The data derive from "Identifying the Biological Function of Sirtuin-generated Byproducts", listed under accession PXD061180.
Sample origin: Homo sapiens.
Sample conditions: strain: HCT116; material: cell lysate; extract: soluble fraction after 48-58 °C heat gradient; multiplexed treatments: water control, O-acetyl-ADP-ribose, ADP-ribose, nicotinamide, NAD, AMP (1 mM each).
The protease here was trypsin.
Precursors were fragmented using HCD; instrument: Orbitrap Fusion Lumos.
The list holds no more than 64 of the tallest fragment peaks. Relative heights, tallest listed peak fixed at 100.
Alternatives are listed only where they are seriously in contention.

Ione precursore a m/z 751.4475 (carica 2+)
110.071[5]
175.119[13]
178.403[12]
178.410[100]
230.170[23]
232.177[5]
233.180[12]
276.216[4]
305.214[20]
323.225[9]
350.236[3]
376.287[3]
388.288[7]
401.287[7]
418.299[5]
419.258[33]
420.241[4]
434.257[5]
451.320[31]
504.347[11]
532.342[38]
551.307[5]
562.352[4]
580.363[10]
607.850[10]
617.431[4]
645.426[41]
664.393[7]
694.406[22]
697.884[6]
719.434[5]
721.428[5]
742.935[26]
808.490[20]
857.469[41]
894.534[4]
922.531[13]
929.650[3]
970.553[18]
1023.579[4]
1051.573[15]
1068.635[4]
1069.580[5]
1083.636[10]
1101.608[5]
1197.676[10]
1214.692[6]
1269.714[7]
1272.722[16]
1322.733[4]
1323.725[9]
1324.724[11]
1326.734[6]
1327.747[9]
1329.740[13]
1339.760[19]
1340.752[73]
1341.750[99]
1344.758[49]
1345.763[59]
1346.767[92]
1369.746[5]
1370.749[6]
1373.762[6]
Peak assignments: y_1 +K[TMTpro] 451.320 | y_2 +E 580.363 | y_3 +N 694.406 | y_4 +Y 857.469 | y_5 +I 970.553 | y_6 +I 1083.636 | b_1 +[TMTpro]-N 419.258 | b_2 +I 532.342 | b_3 +I 645.426 | b_4 +Y 808.490 | b_5 +N 922.531 | b_6 +E 1051.573 | y_2-H2O 562.352 | a_2 504.347 | a_3 617.431 | a_5 894.534 | a_6 1023.579 | prec-NH3++ 742.935 | tag ion 305.214
Peptide call: [TMTpro]-NIIYNEK[TMTpro]
Assignment confidence: firm
Modified residues: a TMTpro tag on the N-terminus and a TMTpro tag on K7
Chemical formula: C56[13C]14H114N12[15N]4O19
Calculated monoisotopic mass: 1500.8797 Da
Share of listed intensity explained: 32%
Backbone bonds with an ion: 6 of 6
Source protein: Ethanolamine kinase 1 (ETNK1, Q9HBU6)
Protein's organism: Homo sapiens
Precursor neutral mass: 1500.880 Da
Residues whose order the peaks leave open: none